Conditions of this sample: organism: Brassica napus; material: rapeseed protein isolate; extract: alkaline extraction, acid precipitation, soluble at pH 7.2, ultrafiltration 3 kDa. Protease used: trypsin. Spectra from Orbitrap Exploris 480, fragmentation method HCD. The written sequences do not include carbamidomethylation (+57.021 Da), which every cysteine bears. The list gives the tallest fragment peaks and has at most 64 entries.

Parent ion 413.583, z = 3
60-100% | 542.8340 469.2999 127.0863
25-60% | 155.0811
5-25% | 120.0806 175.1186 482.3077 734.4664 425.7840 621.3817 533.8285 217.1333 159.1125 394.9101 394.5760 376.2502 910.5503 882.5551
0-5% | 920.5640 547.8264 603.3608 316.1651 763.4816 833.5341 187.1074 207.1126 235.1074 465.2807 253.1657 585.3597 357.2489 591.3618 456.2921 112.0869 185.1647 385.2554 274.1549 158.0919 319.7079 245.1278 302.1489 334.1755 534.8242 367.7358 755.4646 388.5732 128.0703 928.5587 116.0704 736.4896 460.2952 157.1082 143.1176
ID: GPFSVIRPPLR (prob. 99%)
Modified residues: none | Calculated mass: 1237.7295 Da | Backbone bonds with an ion: 9 of 10 | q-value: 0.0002
Matched peaks: 112.09 = immonium R-NH3, 120.08 = immonium F, 127.09 = a2, 155.08 = b2, 157.11 = y1-H2O, 158.09 = y1-NH3, 159.11 = internal-SV-CO, 175.12 = y1, 187.11 = internal-SV, 207.11 = internal-FS-CO, 217.13 = internal-PF-CO, 235.11 = internal-FS, 245.13 = internal-PF, 274.15 = a3, 302.15 = b3, 316.17 = internal-FSV-H2O, 319.71 = y5 2+, 334.18 = internal-FSV, 367.74 = y6-NH3 2+, 376.25 = y6 2+, 385.26 = y3, 394.58 = y10 3+, 394.91 = y10 3+ iso1, 425.78 = y7 2+, 456.29 = internal-SVIR, 460.30 = y8-H2O 2+, 465.28 = y4-NH3, 469.30 = y8 2+, 482.31 = y4, 533.83 = y9-H2O 2+, 542.83 = y9 2+, 591.36 = y10 2+, 621.38 = y5-NH3, 734.47 = y6-NH3, 833.53 = y7-NH3, 920.56 = y8-NH3